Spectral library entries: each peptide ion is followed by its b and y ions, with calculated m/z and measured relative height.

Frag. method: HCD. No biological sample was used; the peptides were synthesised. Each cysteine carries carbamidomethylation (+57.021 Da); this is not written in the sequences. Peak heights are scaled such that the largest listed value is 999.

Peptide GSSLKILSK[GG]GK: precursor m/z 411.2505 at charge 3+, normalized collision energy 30
145.061 260 b2
147.113 100 y1
204.134 210 y2
267.156 40 y4^2
345.177 70 b4
380.240 50 y6^2
444.287 310 y7^2
446.272 290 y3
473.272 60 b5
500.829 120 y8^2
533.304 999 y4
544.345 390 y9^2
586.356 280 b6
587.861 80 y10^2
646.388 509 y5
699.440 30 b7
759.472 470 y6
887.567 120 y7

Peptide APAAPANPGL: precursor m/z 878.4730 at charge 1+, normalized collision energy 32
169.097 420 b2
240.134 899 b3
286.176 999 y3
311.171 699 b4
400.219 370 y4
408.224 470 b5
479.261 290 b6
568.309 989 y6
593.304 719 b7
639.346 260 y7
690.357 50 b8
807.436 60 y9

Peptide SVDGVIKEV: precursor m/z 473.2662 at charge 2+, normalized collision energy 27
118.086 80 y1
187.108 490 b2
247.129 20 y2
302.135 110 b3
359.156 50 b4
375.224 270 y3
458.225 40 b5
488.308 230 y4
571.309 10 b6
587.376 40 y5
644.398 220 y6
759.425 999 y7
828.446 90 b8
858.493 10 y8

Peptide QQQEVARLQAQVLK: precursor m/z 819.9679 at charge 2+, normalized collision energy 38
147.113 999 y1
257.124 500 b2
260.197 749 y2
359.265 190 y3
576.810 260 b10^2
953.516 100 b8
1026.642 200 y9
1081.575 210 b9
1125.710 160 y10
1152.612 220 b10
1254.753 270 y11
1280.671 250 b11
1379.739 170 b12
1382.811 260 y12

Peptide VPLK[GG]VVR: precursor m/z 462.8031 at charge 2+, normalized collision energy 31
175.119 40 y1
197.128 40 b2
274.187 30 y2
364.742 30 y5^2
373.256 60 y3
413.269 999 y6^2
552.350 20 b4
615.394 170 y4
651.419 20 b5
728.478 180 y5
825.531 170 y6

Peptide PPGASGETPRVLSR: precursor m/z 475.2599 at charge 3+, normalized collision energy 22
195.113 33 b2
414.756 233 y7^2
507.788 33 y9^2
551.304 67 y10^2
581.814 17 b12^2
586.823 50 y11^2
596.267 100 b7
615.333 350 y12^2
625.330 33 b13^2
663.860 999 y13^2

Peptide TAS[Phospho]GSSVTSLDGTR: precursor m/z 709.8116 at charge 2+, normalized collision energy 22
173.092 160 b2
175.119 70 y1
333.188 210 y3
340.090 90 b3
448.215 160 y4
484.144 90 b5
561.299 130 y5
571.176 40 b6
623.769 170 y12^2
648.331 390 y6
670.244 70 b7
749.379 999 y7
848.447 230 y8
935.479 480 y9
1022.511 80 y10
1079.533 120 y11
1086.435 130 b11
1246.531 130 y12

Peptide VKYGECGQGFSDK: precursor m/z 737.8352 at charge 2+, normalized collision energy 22
228.171 20 b2
688.301 20 y12^2
738.342 999 y7
1084.436 20 y10
1247.500 40 y11

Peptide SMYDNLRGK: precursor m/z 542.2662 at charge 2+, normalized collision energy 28
147.113 227 y1
204.134 31 y2
219.080 340 b2
360.235 31 y3
382.143 41 b3
433.230 546 y7^2
473.319 41 y4
498.750 175 y8^2
587.362 258 y5
702.389 463 y6
865.453 999 y7
880.398 31 b7

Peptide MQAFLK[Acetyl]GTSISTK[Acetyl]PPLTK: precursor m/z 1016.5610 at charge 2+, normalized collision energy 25
248.160 20 y2
260.106 80 b2
331.143 150 b3
458.297 40 y4
478.212 100 b4
555.350 999 y5
591.296 120 b5
721.417 10 y13^2
725.456 90 y6
761.401 250 b6
777.959 20 y14^2
818.423 60 b7
826.503 80 y7
851.493 50 y15^2
887.011 40 y16^2
913.535 310 y8
919.471 80 b8
1006.503 40 b9
1026.619 110 y9
1113.651 220 y10
1119.587 40 b10
1206.619 40 b11
1214.699 130 y11
1271.721 729 y12
1441.826 280 y13
1477.772 110 b13
1554.910 120 y14
1701.979 40 y15
1773.016 20 y16

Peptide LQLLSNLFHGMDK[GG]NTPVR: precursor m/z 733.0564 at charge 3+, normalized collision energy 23
175.119 10 y1
242.150 460 b2
355.234 170 b3
371.240 10 y3
468.318 40 b4
566.282 20 y9^2
634.812 30 y10^2
708.346 30 y11^2
764.888 20 y12^2
806.419 20 b13^2
821.910 60 y13^2
828.469 20 y6
865.426 340 y14^2
913.965 20 b15^2
921.968 380 y15^2
978.510 999 y16^2
1042.539 40 y17^2
1131.557 20 y9

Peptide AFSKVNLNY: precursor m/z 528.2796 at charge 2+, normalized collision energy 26
182.081 619 y1
219.113 480 b2
296.124 290 y2
306.145 50 b3
324.179 20 b6^2
380.721 40 b7^2
409.208 40 y3
434.240 40 b4
437.743 60 b8^2
492.761 30 y8^2
523.251 20 y4
533.308 110 b5
622.320 60 y5
647.351 250 b6
750.414 80 y6
760.435 569 b7
837.446 999 y7
874.478 350 b8
984.515 50 y8

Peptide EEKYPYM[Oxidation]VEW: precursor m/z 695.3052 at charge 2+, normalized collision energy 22
205.097 999 y1
259.092 140 b2
334.140 330 y2
387.187 130 b3
433.208 200 y3
479.205 110 b7^2
528.739 190 b8^2
550.251 300 b4
566.263 20 y8^2
580.244 70 y4
593.260 390 b9^2
630.784 10 y9^2
647.304 30 b5
743.307 50 y5
810.367 70 b6
840.360 480 y6
957.402 230 b7
1003.423 270 y7
1056.471 390 b8
1131.518 200 y8
1185.513 679 b9

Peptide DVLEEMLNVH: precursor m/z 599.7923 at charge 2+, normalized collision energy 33
156.077 819 y1
215.103 999 b2
255.145 220 y2
307.160 20 y5^2
328.187 250 b3
369.188 370 y3
457.229 90 b4
482.272 300 y4
492.745 50 y8^2
542.279 20 y9^2
586.272 50 b5
613.313 290 y5
742.355 500 y6
830.396 20 b7
871.398 450 y7
984.482 230 y8